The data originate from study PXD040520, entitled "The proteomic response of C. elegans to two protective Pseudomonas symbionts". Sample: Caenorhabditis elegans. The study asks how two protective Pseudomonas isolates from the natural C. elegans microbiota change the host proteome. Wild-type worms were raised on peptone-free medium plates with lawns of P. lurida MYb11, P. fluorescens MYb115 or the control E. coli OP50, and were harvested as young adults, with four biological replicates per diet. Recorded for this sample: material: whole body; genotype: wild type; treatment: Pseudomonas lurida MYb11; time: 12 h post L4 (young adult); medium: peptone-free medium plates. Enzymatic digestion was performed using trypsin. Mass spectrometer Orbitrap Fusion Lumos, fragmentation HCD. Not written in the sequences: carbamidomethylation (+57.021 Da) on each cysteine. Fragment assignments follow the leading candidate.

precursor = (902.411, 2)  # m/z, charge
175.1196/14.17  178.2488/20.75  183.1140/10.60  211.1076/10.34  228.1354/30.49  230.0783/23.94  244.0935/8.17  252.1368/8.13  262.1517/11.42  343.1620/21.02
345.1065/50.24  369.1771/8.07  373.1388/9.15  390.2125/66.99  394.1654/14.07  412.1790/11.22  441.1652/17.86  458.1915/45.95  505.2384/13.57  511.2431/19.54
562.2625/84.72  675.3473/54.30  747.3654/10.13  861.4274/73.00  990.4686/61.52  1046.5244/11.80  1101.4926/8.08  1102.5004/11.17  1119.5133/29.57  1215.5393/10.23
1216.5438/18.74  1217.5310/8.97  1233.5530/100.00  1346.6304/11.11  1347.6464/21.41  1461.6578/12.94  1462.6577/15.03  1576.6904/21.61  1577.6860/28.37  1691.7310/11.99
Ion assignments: 175.1196 y1+ +R; 262.1517 y2+ +S; 390.2125 y3+ +Q; 505.2384 y4+ +D; 562.2625 y5+ +G; 675.3473 y6+ +I; 861.4274 y7+ +W; 990.4686 y8+ +E; 1119.5133 y9+ +E; 1233.5530 y10+ +N; 1346.6304 y11+ +I; 1461.6578 y12+ +D; 1576.6904 y13+ +D; 228.1354 b2+ +IN; 343.1620 b3+ +D; 458.1915 b4+ +D; 1101.4926 y9-H2O+; 1102.5004 y9-NH3+; 1215.5393 y10-H2O+; 1216.5438 y10-NH3+; 211.1076 b2-NH3+; 441.1652 b4-NH3+; 230.0783 int. ND; 244.0935 int. NE; 345.1065 int. NDD; 373.1388 int. NEE; 1462.6577 y12+ isotope; 1577.6860 y13+ isotope
Possible peptides:
1) INDDINEEWIGDQSR | 99%
Modifications: none; Elemental formula: C75H114N22O30; Theoretical neutral mass: 1802.8071 Da; Intensity explained: 85%; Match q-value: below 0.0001; Measured neutral mass: 1802.807 Da; Stretches of unproven order: I1-N2